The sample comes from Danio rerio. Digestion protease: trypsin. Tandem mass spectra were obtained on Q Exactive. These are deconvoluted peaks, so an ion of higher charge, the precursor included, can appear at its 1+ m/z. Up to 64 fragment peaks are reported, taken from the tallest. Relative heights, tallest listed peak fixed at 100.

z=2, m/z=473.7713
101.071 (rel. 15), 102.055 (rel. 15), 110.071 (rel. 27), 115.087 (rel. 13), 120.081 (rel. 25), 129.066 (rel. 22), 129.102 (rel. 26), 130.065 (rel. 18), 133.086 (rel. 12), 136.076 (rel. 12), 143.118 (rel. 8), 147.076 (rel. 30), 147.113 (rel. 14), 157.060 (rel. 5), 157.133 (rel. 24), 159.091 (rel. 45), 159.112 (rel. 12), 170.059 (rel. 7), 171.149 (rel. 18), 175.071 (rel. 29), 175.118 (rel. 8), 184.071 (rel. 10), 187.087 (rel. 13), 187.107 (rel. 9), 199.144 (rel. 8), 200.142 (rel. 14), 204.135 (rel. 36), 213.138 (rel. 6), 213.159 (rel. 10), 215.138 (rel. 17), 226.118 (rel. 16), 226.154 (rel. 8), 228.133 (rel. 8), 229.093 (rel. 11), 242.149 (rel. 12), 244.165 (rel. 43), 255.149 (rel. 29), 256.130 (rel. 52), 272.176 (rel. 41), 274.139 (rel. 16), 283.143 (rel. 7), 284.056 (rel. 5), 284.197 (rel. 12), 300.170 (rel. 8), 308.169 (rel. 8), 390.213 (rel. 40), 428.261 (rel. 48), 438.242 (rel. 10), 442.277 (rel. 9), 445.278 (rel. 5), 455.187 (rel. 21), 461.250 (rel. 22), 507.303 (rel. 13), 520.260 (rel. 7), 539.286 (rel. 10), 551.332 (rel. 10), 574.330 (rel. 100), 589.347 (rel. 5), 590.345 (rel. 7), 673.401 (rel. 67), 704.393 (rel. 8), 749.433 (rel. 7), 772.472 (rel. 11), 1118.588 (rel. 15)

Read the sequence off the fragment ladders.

Precursor at m/z 473.7713 and 2+, hence neutral mass 945.528 Da.

y series, reading in from the C-terminus, initial value water plus a proton (19.018):
y1 147.113: +128.095 = K
y2 204.135: +57.022 = G
y3 390.213: +186.078 = W
y4 461.250: +71.037 = A
y5 574.330: +113.080 = L/I
y6 673.401: +99.071 = V
y7 772.472: +99.071 = V
Step from the last y ion to MH+: 174.06 = perhaps S + S

Starting from a proton (1.007), the b series reads from the N-terminus:
b2 175.071: +174.064 = perhaps S + S
b3 274.139: +99.068 = V

The steps fix [174.064]VVLAWGK, where a mass stands for residues that they leave open. Leu and Ile weigh the same, so both are written L.

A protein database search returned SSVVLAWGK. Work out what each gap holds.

174.064 = SS (calculated 174.064)
Its calculated mass is 945.528 Da, and the precursor gives 945.528.

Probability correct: 99%
Interpreted peaks:
ion	m/z
y5	574.330
y6	673.401
b3-H2O	256.130
imm. W	159.091
y3	390.213
y2	204.135
a2	147.076
b2	175.071
y1-H2O	129.102
y4	461.250
b3	274.139
y1	147.113
VLA internal	284.197
y7	772.472
y2-NH3	187.107
b2-H2O	157.060